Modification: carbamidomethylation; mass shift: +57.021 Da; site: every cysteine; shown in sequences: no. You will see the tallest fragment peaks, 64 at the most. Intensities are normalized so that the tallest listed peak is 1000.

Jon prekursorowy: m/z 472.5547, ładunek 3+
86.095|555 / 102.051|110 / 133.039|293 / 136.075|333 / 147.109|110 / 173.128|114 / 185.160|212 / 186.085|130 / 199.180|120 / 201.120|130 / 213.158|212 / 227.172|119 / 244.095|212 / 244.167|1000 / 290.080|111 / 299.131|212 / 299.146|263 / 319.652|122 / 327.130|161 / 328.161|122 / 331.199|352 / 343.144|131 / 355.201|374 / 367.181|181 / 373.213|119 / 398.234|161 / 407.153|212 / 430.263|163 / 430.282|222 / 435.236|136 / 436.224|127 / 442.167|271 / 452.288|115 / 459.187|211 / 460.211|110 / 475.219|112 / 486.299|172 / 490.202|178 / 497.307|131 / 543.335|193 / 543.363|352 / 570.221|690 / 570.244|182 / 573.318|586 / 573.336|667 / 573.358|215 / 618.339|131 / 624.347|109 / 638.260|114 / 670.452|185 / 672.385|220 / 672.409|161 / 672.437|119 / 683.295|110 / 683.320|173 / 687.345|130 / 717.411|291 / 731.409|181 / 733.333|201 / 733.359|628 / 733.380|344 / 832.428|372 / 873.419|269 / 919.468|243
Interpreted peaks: 244.167 is y2 +PK, 373.213 is y3 +E, 486.299 is y4 +I, 573.318 is y5 +S, 733.359 is y6 +C, 367.181 is y6++, 327.130 is b2 +YY, 442.167 is b3 +D, 570.221 is b4 +Q, 683.295 is b5 +I, 355.201 is y3-H2O, 490.202 is int. CSIE, 86.095 is immonium L/I, 136.075 is immonium Y
Best match: YYDQICSIEPK
Confidence in the match: 99%
Formula: C63H94N14O21S; Calculated monoisotopic mass: 1414.6439 Da; Precursor error: -1.1 ppm; Bonds covered: 8 of 10; Measured neutral mass: 1414.642 Da; Stretches of unproven order: P10-K11

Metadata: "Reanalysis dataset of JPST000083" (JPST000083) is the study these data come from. The sample material stems from Homo sapiens. The sample: strain: 414C2 induced pluripotent stem cell line; material: cells. Digest: trypsin. Which instrument? TripleTOF 5600.